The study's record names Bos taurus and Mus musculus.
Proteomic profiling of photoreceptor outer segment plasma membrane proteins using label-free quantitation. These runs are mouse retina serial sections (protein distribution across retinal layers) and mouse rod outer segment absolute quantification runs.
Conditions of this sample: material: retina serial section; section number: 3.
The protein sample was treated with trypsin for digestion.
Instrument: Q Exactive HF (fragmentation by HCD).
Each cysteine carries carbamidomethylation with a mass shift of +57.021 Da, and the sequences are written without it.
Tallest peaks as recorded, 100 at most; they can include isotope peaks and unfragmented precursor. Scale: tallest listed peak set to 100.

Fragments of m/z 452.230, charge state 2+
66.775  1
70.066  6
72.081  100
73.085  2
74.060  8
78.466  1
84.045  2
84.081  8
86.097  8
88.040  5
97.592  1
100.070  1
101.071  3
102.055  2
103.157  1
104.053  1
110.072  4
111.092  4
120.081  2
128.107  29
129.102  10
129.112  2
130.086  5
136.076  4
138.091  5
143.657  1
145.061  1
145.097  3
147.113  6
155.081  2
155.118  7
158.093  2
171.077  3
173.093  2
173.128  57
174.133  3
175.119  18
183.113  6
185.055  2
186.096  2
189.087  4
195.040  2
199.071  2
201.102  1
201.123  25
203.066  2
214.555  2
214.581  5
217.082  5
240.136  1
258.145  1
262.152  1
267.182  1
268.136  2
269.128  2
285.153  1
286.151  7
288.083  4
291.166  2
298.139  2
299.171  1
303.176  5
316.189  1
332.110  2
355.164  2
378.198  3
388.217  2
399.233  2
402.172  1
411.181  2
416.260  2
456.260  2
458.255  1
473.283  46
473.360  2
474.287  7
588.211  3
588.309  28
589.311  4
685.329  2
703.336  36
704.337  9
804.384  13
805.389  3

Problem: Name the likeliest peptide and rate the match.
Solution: VTDN[Deamidated]GLQR
Confidence in the match: high

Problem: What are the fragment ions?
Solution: y1+ (175.119) | y2+ (303.176) | y3+ (416.260) | y4+ (473.283) | y5+ (588.309) | y6+ (703.336) | y7+ (804.384) | b2+ (201.123) | y1-NH3+ (158.093) | y2-NH3+ (286.151) | y3-NH3+ (399.233) | y4-NH3+ (456.260) | y6-H2O+ (685.329) | b2-H2O+ (183.113) | b3-H2O+ (298.139) | a2+ (173.128) | internal-TD-CO (189.087) | internal-TD-H2O (199.071) | internal-TD (217.082) | internal-DN[Deamidated]G (288.083) | internal-GLQ (299.171) | internal-TDN[Deamidated] (332.110) | immonium V (72.081) | immonium T (74.060) | immonium Q-NH3 (84.045) | immonium L/I (86.097) | immonium D (88.040) | immonium Q (101.071) | immonium R (129.112) | immonium V isotope (73.085) | a2+ isotope (174.133) | y4+ isotope (474.287) | y5+ isotope (589.311) | y6+ isotope (704.337) | y7+ isotope (805.389)

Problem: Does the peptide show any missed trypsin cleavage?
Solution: Zero.

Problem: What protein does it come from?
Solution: Hexokinase-2 (Hk2, O08528, Mus musculus), residues 97 to 104.

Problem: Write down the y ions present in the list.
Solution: y1, y2, y3, y4, y5, y6 and y7.